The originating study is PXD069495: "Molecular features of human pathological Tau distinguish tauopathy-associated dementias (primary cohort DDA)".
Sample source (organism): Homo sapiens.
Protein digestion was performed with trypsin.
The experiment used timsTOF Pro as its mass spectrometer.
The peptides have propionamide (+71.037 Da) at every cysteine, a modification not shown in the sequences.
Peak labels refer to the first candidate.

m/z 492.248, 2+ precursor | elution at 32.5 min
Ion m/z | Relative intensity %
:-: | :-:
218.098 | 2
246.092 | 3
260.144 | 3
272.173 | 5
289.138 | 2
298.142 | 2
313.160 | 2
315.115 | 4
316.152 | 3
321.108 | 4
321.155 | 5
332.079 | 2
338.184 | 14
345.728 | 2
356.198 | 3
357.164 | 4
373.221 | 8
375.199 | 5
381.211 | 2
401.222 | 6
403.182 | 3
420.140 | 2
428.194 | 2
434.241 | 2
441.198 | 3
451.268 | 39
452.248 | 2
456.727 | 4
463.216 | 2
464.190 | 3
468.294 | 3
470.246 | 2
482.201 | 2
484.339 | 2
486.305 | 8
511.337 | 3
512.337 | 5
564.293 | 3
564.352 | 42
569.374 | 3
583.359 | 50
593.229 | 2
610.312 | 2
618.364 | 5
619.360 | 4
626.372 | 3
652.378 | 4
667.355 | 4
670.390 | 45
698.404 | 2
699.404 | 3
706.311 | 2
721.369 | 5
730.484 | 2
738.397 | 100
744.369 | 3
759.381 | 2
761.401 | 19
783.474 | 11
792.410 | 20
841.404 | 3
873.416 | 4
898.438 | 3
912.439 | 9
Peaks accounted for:
738.40	y5
564.35	y4
451.27	y3
338.18	y2
912.44	y6
401.22	CLL internal
721.37	y5-NH3
321.16	y2-NH3
456.73	y6++
246.09	b2
434.24	y3-NH3
420.14	b3
218.10	a2
Likeliest peptide: ACCLLYR (prob. 99%)
Modifications: only the fixed ones; Molecular formula: C42H70N12O11S2; Share of listed intensity explained: 45%; Precursor neutral mass: 982.481 Da; Termini: one end was not made by the enzyme; Order not fixed by the main ion series: Y6-R7